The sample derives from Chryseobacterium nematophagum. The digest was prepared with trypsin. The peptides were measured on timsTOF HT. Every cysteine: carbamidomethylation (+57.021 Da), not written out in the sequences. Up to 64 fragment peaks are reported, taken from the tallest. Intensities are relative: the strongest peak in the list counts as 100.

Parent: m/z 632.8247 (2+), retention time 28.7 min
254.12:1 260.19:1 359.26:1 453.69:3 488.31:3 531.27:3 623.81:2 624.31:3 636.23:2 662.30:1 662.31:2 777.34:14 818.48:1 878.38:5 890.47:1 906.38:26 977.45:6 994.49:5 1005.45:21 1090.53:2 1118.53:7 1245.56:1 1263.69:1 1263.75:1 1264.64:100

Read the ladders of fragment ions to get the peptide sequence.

The uncharged mass of the precursor at m/z 632.8247 (2+) is 1263.635 Da.

y series, C-terminal residue first, counted from water plus a proton (19.018):
y2 260.19: +241.17 = a mass that would fit K + L/I
y3 359.26: +99.07 = V
y4 488.31: +129.05 = E
y(n) 994.49: +506.18 = an open gap
Spacing between the final y ion and MH+: 270.15 = a mass that would fit N + R

b ions in order from the N-terminus, measured from a proton (1.007):
b(n) 531.27: +530.26 = an open gap
b(n) 662.31: +131.04 = M
b(n) 777.34: +115.03 = D
b(n) 906.38: +129.04 = E
b(n) 1005.45: +99.07 = V
b(n) 1118.53: +113.08 = L/I
Remainder from the last b ion to MH+ minus water: 128.10 = K

Across the two ladders, b 531.27 to the complement of y 994.49: 260.11 = a mass that would fit L/I + M(+15.99), or P + Y

Together the steps give <270.15><260.11>MDEVLK, with each open stretch written as its mass. Leu and Ile weigh the same, so both are written L.

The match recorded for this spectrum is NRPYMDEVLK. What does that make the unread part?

Gap 270.15 -> NR (270.144)
Gap 260.11 -> PY (260.116)
Calculated mass 1263.628 Da; observed 1263.635 Da.

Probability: 0.99
Labelled peaks: y2 (260.19), y3 (359.26), y4 (488.31), y8 (994.49), b4 (531.27), b5 (662.31), b6 (777.34), b7 (906.38), b7^2+ (453.69), b8 (1005.45), b9 (1118.53), b2-17 (254.12), a7 (878.38), a8 (977.45), a9 (1090.53), prec-18^2+ (623.81), prec-17^2+ (624.31), prec (1264.64), int. PYMDE (636.23)